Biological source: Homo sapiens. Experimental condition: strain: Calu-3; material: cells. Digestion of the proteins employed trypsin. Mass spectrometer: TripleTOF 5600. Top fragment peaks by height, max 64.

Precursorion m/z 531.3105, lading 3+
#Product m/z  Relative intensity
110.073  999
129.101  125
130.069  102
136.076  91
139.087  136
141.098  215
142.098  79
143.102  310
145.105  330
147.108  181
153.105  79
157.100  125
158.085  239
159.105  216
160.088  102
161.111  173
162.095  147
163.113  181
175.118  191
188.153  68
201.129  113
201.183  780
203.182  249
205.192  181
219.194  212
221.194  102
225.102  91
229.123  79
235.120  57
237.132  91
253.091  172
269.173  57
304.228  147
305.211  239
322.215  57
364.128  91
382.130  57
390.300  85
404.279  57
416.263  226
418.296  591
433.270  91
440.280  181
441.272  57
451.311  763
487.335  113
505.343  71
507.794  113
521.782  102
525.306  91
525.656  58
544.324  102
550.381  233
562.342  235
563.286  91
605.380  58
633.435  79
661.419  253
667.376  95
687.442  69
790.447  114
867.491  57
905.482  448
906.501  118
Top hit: [iTRAQ8plex]-LSGVEDHVK[iTRAQ8plex] (confidence 99%)
Modified residues: an iTRAQ 8-plex tag on the N-terminus and an iTRAQ 8-plex tag on K9
Elemental formula: C56[13C]14H118N18[15N]2O21
Matched intensity: 37%
Protein: Solute carrier family 12 member 2 (SLC12A2, P55011)
Position in protein: 777-785
Assigned peaks:
| m/z | ion |
|---|---|
| 110.073 | H immonium |
| 305.211 | intact tag |
| 382.130 | EDH internal |
| 390.300 | a1 |
| 418.296 | b1 |
| 451.311 | y1 |
| 521.782 | b7(2+) |
| 525.306 | parent-H2O(3+) |
| 550.381 | y2 |
| 562.342 | b3 |
| 661.419 | b4 |
| 687.442 | y3 |
| 790.447 | b5 |
| 905.482 | b6 |